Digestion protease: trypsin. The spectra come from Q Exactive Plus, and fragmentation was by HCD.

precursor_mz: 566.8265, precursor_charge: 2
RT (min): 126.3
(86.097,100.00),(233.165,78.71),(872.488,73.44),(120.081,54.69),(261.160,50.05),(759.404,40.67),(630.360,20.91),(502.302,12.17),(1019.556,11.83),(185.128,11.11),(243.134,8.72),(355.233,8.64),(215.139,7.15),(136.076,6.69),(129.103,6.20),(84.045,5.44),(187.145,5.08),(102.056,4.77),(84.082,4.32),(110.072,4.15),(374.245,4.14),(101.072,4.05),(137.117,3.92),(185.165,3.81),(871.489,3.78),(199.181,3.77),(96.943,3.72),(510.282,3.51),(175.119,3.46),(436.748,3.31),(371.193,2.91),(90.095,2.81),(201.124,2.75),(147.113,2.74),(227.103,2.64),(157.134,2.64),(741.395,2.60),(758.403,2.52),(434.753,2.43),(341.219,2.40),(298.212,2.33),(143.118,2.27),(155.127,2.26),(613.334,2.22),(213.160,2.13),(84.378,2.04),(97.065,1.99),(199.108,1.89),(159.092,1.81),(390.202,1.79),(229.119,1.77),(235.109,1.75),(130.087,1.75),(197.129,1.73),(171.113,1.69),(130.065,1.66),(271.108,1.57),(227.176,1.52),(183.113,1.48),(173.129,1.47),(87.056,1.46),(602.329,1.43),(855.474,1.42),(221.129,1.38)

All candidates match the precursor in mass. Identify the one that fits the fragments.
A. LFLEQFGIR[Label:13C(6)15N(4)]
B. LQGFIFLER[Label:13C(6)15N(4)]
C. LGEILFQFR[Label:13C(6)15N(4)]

A, which is LFLEQFGIR[Label:13C(6)15N(4)]. Matched b and y ions stand at 12 for A, 3 for B and 4 for C.

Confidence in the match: 99%
What each peak is: [(84.045, "E-H2O immonium"), (86.097, "L/I immonium"), (101.072, "Q immonium"), (102.056, "E immonium"), (120.081, "F immonium"), (143.118, "int. GI-CO"), (171.113, "int. GI"), (185.128, "y1"), (215.139, "int. LE-CO"), (233.165, "a2"), (243.134, "int. LE"), (261.160, "b2"), (298.212, "y2"), (355.233, "y3"), (371.193, "int. LEQ"), (374.245, "b3"), (390.202, "int. FLE"), (436.748, "y7^2+"), (502.302, "y4"), (510.282, "y8^2+"), (613.334, "b5-H2O"), (630.360, "y5"), (741.395, "y6-H2O"), (759.404, "y6"), (872.488, "y7"), (1019.556, "y8")]